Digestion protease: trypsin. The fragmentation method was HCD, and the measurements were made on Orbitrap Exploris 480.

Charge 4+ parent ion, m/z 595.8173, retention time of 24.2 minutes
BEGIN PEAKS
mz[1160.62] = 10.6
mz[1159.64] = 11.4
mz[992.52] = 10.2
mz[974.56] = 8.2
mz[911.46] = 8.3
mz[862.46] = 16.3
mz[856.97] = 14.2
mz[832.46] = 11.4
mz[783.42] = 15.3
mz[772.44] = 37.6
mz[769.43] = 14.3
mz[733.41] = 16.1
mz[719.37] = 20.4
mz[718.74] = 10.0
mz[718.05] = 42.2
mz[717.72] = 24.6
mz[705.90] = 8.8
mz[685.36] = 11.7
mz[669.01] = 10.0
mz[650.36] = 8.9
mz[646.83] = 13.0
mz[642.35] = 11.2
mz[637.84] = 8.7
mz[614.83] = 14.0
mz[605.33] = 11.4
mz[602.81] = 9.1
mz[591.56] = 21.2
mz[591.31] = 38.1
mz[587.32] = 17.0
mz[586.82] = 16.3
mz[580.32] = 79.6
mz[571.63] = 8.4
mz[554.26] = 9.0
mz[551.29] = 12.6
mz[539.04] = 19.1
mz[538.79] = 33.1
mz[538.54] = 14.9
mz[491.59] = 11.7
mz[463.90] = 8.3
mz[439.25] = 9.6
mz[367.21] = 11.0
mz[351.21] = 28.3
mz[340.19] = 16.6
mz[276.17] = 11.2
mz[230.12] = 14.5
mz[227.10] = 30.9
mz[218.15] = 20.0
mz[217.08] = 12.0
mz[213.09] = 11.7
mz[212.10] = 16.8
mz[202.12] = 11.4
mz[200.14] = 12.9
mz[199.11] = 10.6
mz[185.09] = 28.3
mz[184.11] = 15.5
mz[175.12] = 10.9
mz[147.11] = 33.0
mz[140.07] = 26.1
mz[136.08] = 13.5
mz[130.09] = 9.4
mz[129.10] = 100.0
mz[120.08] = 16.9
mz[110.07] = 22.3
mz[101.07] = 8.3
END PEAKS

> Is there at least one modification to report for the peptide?
The answer is no.

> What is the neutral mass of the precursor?
2379.240 Da, i.e. (m/z − 1.00728) × 4.

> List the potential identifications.
QTPEIVFKYDPSIEHGAHIAK
Reliability: 0.99
Other candidates: none

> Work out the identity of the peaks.
a1+ (101.07), imm(H) (110.07), imm(F) (120.08), y1-H2O+ (129.10), y1-NH3+ (130.09), imm(Y) (136.08), y1+ (147.11), internal-PS (185.09), internal-TP (199.11), y2-H2O+ (200.14), a2+ (202.12), b2-H2O+ (212.10), b2-NH3+ (213.09), y2+ (218.15), internal-PE (227.10), b2+ (230.12), internal-FK (276.17), internal-PEI (340.19), y7++ (367.21), y19++++ (538.54), y19++++ 13C (538.79), y19++++ 13C2 (539.04), b5-H2O+ (551.29), y15+++ (571.63), y11++ (580.32), precursor-H2O++++ (591.31), precursor-NH3++++ (591.56), b10-NH3++ (602.81), y12++ (637.84), y17+++ (642.35), b6-H2O+ (650.36), y18+++ (685.36), y19+++ (717.72), y19+++ 13C (718.05), y13++ (719.37), y7+ (733.41), y14++ (783.42), y8+ (862.46), y11+ (1159.64)